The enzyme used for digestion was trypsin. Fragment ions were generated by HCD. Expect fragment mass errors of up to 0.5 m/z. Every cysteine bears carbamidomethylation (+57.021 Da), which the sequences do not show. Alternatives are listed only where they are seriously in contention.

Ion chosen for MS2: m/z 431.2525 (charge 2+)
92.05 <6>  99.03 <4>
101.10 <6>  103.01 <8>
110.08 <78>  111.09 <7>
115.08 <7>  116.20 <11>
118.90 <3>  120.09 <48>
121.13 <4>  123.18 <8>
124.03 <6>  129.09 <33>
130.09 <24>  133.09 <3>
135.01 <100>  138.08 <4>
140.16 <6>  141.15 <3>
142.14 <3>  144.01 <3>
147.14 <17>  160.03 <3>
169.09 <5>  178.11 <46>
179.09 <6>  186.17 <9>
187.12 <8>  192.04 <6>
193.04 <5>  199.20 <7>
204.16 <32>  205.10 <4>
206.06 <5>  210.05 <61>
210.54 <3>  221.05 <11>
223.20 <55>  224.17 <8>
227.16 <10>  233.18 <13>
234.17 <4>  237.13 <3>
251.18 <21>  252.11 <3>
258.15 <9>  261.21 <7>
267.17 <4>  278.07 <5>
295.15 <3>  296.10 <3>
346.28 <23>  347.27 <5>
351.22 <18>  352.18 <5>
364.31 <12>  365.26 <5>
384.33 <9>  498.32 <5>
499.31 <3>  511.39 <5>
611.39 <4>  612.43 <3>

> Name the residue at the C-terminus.
K, lysine.

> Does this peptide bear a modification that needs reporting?
Negative.

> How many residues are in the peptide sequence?
Residue count: 7.

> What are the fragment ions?
y1 147.14 | y2 204.16 | y3 351.22 | y4 498.32 | y5 611.39 | b2 251.18 | b3 364.31 | b4 511.39 | y1-18 129.09 | y2-18 186.17 | b2-18 233.18 | b3-18 346.28 | a2 223.20 | F immonium 120.09 | y3 iso1 352.18

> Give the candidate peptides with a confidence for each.
HILFFGK (almost certain)

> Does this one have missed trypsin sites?
No, none.

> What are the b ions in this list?
b2, b3 and b4.